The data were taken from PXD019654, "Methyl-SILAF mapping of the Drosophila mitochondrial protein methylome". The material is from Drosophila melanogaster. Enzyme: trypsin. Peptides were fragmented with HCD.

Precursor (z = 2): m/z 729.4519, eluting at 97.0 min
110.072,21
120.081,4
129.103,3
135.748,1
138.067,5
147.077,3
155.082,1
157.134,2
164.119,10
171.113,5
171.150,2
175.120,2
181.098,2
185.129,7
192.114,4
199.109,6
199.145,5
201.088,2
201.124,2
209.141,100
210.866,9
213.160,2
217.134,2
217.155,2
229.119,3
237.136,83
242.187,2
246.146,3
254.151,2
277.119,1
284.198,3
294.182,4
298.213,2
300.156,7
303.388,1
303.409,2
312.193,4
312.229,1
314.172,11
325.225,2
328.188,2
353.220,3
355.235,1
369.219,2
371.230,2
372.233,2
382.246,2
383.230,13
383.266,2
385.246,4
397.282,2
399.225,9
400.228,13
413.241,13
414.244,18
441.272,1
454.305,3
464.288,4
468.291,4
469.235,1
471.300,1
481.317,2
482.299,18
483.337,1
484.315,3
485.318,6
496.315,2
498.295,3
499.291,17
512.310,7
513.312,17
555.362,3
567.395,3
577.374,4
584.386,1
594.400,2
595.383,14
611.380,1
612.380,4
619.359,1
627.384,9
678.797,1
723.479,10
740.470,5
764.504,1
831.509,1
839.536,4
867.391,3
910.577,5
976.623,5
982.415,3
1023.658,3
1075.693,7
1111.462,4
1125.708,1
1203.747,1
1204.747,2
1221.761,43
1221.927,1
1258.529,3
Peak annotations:
- 147.077: y(1)
- 246.146: y(2)
- 499.291: y(5)
- 627.384: y(6)
- 740.470: y(7)
- 839.536: y(8)
- 910.577: y(9)
- 1023.658: y(10)
- 1221.761: y(12)
- 611.380: y(12)^2
- 237.136: b(2)
- 619.359: b(6)
- 831.509: b(8)
- 229.119: y(2)-17
- 328.188: y(3)-17
- 1203.747: y(12)-18
- 471.300: b(9)-18^2
- 209.141: a(2)
- 155.082: int(PG)
- 157.134: int(LA-28)
- 171.113: int(AV)
- 171.150: int(VV-28)
- 181.098: int(PT-18)
- 185.129: int(LA)
- 199.109: int(PT)
- 199.145: int(VV)
- 213.160: int(VL)
- 242.187: int(LK)
- 254.151: int(PGV)
- 284.198: int(LAV)
- 294.182: int(PTL-18)
- 312.193: int(PTL)
- 353.220: int(PGVV)
- 382.246: int(KPGV)
- 383.230: int(PTLA)
- 385.246: int(TLAV)
- 397.282: int(LAVL)
- 482.299: int(PTLAV)
- 595.383: int(PTLAVL)
- 110.072: imm(H)
- 1204.747: y(12)-18 iso1
Match: HVPTLAVLKPGVVQ (confidence 99%)
Molecular formula: C68H116N18O17
Monoisotopic mass: 1456.8766 Da
Source protein: ATP synthase F(1) complex subunit delta, mitochondrial (ATPsyndelta, Q9W2X6)
Location: 62-75
Neutral mass: 1456.889 Da
Peptide ends: one end was not made by the enzyme